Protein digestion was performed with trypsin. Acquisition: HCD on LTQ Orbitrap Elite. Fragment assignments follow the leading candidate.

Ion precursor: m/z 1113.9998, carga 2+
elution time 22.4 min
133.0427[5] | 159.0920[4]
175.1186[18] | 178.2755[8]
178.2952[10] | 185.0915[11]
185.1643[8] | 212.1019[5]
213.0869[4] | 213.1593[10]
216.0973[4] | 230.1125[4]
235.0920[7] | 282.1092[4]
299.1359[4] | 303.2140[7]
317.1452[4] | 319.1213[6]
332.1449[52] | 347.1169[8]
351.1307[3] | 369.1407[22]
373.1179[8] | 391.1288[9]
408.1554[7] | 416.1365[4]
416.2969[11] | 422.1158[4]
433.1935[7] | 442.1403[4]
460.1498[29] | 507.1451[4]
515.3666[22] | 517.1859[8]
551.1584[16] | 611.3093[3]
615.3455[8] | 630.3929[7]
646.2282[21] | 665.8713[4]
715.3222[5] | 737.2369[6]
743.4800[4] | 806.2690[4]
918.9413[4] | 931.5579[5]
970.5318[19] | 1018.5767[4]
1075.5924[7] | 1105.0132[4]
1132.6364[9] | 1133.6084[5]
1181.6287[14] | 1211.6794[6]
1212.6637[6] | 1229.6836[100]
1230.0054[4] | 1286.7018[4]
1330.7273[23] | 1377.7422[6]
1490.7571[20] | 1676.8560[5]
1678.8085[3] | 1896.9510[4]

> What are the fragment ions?
175.1186 = y1 +R, 303.2140 = y2 +K, 416.2969 = y3 +L, 515.3666 = y4 +V, 630.3929 = y5 +D, 743.4800 = y6 +I, 931.5579 = y8 +ST, 1018.5767 = y9 +S, 1132.6364 = y11 +GG, 1229.6836 = y12 +P, 615.3455 = y12^2+, 1330.7273 = y13 +T, 665.8713 = y13^2+, 1490.7571 = y14 +C(cam), 1676.8560 = y15 +W, 918.9413 = y16^2+ +C(cam), 391.1288 = b3 +(ac)-STC(cam), 551.1584 = b4 +C(cam), 737.2369 = b5 +W, 1211.6794 = y12-H2O, 1212.6637 = y12-NH3, 213.0869 = b2-H2O, 373.1179 = b3-H2O, 212.1019 = PGG internal, 299.1359 = PGGS internal, 319.1213 = C(cam)W-CO internal, 347.1169 = C(cam)W internal, 422.1158 = TC(cam)C(cam) internal, 507.1451 = C(cam)C(cam)W internal, 133.0427 = imm(C(cam)), 159.0920 = imm(W)

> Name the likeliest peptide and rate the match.
(ac)-STC(cam)C(cam)WC(cam)TPGGSSTIDVLKR
Certainty: almost certain
Other candidates: nothing close
Probable second peptide in the scan: LVFPERIDPNPVDSQSTPSE (2+), giving 213.1593 = b2, 235.0920 = y2, 332.1449 = y3, 433.1935 = y4, 970.5318 = b8, 1181.6287 = b10, 1377.7422 = b12